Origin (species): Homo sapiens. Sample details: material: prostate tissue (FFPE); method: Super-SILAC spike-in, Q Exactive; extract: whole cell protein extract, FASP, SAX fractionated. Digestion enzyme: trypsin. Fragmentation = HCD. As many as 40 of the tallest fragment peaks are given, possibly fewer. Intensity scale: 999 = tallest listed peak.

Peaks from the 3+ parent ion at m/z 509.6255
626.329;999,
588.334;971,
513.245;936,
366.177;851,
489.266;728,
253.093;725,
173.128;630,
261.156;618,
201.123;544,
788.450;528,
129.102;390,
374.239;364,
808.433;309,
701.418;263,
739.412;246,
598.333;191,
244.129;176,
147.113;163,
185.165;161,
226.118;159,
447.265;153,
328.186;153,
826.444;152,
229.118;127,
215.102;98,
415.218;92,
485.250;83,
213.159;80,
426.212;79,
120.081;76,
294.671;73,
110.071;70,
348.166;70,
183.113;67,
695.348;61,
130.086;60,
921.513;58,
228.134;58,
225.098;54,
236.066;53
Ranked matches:
1) DHIFLLSLVDLNK, 99%
Mods: none | Chemical formula: C71H115N17O20 | Theoretical neutral mass: 1525.8504 Da | Error: +2.8 ppm | From protein: Semaphorin-3D (SEMA3D, O95025) | Protein positions: 88-100 | Protein's organism: Homo sapiens | Precursor neutral mass: 1525.855 Da
Peaks accounted for:
626.329;999 (b(5)),
588.334;971 (y(5)),
513.245;936 (b(4)),
366.177;851 (b(3)),
489.266;728 (y(4)),
253.093;725 (b(2)),
173.128;630 (internal LS-CO),
261.156;618 (y(2)),
201.123;544 (internal LS),
788.450;528 (y(7)),
129.102;390 (y(1)-H2O),
374.239;364 (y(3)),
808.433;309 (b(7)-H2O),
701.418;263 (y(6)),
739.412;246 (b(6)),
598.333;191 (a(5)),
244.129;176 (y(2)-NH3),
147.113;163 (y(1)),
185.165;161 (internal LV-CO),
226.118;159 (?),
447.265;153 (?),
328.186;153 (internal LVD),
826.444;152 (b(7)),
229.118;127 (internal DL),
215.102;98 (internal VD),
415.218;92 (internal SLVD),
485.250;83 (a(4)),
213.159;80 (internal LV),
426.212;79 (?),
120.081;76 (immonium F),
294.671;73 (y(5) 2+),
110.071;70 (immonium H),
348.166;70 (b(3)-H2O),
183.113;67 (internal LS-H2O),
695.348;61 (?),
130.086;60 (y(1)-NH3),
921.513;58 (b(8)-H2O),
228.134;58 (internal LN),
225.098;54 (a(2)),
236.066;53 (?)